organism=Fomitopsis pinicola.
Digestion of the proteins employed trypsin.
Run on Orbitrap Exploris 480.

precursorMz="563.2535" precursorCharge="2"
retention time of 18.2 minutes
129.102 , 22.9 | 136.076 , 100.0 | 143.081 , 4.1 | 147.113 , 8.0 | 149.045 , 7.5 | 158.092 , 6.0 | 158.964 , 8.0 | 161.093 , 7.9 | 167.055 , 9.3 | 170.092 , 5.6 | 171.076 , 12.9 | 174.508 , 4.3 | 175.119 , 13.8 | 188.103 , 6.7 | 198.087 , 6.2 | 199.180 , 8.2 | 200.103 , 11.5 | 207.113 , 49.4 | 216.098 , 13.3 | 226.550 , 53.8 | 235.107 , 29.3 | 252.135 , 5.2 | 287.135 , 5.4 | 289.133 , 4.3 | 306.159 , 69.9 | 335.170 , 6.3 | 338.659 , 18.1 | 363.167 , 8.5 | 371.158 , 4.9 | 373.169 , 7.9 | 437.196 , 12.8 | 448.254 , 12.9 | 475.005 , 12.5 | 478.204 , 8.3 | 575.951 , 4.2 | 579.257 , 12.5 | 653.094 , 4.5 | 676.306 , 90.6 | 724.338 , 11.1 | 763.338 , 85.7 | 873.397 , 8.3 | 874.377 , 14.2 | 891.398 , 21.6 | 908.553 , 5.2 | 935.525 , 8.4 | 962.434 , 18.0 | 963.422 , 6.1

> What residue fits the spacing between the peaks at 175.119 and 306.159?
The peaks are 131.040 apart, matching methionine (M) with residue mass 131.040.

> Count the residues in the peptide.
10 amino acid residues.

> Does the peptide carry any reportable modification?
Negative.

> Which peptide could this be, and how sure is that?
{"YAQSPTGDMR": "99%"}

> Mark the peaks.
Y immonium 136.076, y1-NH3 158.092, y1 175.119, internal-QS-CO 188.103, internal-QS-H2O 198.087, internal-AQ 200.103, a2 207.113, internal-QS 216.098, b2 235.107, internal-AQS 287.135, y2-NH3 289.133, y2 306.159, a3 335.170, y6++ 338.659, b3 363.167, internal-PTGD 371.158, y7-H2O++ 373.169, y8-H2O++ 437.196, y4 478.204, y5 579.257, y6 676.306, y7 763.338, y8-H2O 873.397, y8-NH3 874.377, y8 891.398, y9 962.434

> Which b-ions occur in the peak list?
b2 and b3.

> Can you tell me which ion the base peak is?
The m/z 136.076 peak is Y immonium, meaning the immonium ion of tyrosine.

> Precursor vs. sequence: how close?
Compared with the calculated m/z (563.2533), the error amounts to +0.3 ppm.